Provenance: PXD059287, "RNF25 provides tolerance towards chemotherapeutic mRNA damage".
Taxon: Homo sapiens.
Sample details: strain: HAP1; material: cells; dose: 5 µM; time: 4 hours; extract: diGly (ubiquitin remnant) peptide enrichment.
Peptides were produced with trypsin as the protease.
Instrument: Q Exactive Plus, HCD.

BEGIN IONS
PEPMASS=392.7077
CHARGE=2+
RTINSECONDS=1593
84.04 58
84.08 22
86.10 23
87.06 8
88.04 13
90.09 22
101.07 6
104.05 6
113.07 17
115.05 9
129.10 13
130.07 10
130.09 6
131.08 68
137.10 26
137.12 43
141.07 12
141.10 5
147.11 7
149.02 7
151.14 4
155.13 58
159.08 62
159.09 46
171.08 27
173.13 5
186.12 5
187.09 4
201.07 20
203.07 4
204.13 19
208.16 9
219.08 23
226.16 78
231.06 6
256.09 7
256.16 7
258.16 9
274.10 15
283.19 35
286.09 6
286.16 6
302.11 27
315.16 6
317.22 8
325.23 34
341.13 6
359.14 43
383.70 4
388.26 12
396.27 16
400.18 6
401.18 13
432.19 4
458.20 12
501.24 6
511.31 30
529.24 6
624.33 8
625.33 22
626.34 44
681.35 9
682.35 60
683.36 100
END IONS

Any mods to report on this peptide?
Modified: yes (a heavy SILAC label on K7).

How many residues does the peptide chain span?
Length: 7 residues.

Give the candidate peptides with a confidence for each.
TGDWVAK(+8)
Assignment confidence: secure
Next best: none found

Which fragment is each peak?
683.36 -> y_6, 226.16 -> y_2, 131.08 -> a_2, 159.08 -> b_2, 155.13 -> y_1, 159.09 -> imm. W, 626.34 -> y_5, 359.14 -> internal GDW, 137.12 -> y_1-H2O, 325.23 -> y_3, 511.31 -> y_4, 302.11 -> internal DW, 274.10 -> b_3, 401.18 -> internal DWV, 88.04 -> imm. D, 458.20 -> internal GDWV, 141.07 -> b_2-H2O, 258.16 -> internal WV-CO, 256.09 -> b_3-H2O, 286.16 -> internal WV, 383.70 -> p-H2O++

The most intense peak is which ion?
m/z 683.36 corresponds to y_6, i.e. the last 6 residues (GDWVAK), charge 1+.

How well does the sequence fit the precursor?
Error in ppm: +0.2 (calculated m/z 392.7076).

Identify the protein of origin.
Isoaspartyl peptidase/L-asparaginase (ASRGL1, Q7L266), residues 271 to 277.

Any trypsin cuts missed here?
None.